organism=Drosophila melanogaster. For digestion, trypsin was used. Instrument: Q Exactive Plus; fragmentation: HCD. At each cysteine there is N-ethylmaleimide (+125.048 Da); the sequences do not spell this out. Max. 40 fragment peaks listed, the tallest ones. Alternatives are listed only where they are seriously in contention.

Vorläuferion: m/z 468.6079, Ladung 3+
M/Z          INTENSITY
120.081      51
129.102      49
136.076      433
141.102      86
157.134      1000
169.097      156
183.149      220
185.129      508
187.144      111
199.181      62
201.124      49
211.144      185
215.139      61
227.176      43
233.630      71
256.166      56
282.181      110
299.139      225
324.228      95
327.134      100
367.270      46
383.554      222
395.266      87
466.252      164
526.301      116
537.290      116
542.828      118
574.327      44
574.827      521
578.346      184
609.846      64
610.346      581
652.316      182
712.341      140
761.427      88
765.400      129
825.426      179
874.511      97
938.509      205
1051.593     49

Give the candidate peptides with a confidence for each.
AIAPILLEDM(ox)R(+10)K(+8)
ID confidence: near certain

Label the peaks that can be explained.
141.102: internal AP-CO
157.134: a2+
169.097: internal AP
183.149: internal PI-CO
185.129: b2+
199.181: internal IL-CO
211.144: internal PI
227.176: internal IL
256.166: b3+
282.181: internal IAP
324.228: internal PIL
383.554: y9+++
395.266: internal IAPI
526.301: y8++
542.828: y9-CH4SO++
574.827: y9++
578.346: y10-CH4SO++
610.346: y10++
712.341: y5+
761.427: y6-CH4SO+
825.426: y6+
874.511: y7-CH4SO+
938.509: y7+
1051.593: y8+